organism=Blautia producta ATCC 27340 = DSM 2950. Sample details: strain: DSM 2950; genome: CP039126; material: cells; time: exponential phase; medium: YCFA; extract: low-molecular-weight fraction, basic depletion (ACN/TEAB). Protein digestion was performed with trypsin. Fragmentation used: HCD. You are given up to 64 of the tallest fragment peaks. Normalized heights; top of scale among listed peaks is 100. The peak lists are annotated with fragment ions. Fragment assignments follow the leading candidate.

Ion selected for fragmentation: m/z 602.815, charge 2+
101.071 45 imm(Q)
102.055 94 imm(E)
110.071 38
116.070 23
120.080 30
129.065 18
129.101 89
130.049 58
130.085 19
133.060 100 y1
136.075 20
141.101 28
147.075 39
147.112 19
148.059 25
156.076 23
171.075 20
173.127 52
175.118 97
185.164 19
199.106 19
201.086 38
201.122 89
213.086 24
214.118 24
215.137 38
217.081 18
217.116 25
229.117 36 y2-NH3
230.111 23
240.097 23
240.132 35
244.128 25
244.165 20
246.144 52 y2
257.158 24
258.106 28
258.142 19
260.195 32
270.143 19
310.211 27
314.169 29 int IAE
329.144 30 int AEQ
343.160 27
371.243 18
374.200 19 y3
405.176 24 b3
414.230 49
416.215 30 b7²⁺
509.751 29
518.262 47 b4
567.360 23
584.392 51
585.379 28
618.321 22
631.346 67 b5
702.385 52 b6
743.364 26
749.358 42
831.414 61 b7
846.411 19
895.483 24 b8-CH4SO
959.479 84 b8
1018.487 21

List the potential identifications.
{"M(+15.99)KEIIAEQLN": "99%"}

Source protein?
Acyl carrier protein (acpP, A0ABX6JFG0), residues 5 to 14.

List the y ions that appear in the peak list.
y1, y2 and y3.